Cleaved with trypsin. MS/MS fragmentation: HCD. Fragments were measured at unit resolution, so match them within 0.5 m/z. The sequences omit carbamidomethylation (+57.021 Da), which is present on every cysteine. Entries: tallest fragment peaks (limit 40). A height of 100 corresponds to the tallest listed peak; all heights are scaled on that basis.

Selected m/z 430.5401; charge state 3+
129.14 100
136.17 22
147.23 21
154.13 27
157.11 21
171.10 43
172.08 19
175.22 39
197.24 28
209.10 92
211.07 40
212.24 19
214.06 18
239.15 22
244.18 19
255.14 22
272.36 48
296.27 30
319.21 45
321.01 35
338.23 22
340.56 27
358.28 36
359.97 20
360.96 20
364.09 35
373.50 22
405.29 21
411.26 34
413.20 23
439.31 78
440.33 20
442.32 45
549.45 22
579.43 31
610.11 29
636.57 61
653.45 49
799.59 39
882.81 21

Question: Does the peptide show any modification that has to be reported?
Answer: Yes, this peptide carries oxidation on M6.

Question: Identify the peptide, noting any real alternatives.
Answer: AGGGTM(ox)YGHAVPR
Match confidence: almost certain, 99%

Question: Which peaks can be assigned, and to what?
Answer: 175.22 = y1+, 272.36 = y2+, 442.32 = y4+, 579.43 = y5+, 636.57 = y6+, 799.59 = y7+, 610.11 = y12++, 129.14 = b2+, 157.11 = y1-H2O+, 255.14 = y2-NH3+, 549.45 = b12-H2O++, 136.17 = imm. Y

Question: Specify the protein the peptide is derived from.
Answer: Uncharacterized protein (DR_1135, Q9RV94), residues 99 to 111.

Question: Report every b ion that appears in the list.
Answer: b2.

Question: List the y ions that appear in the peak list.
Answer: y1, y2, y4, y5, y6, y7 and y12.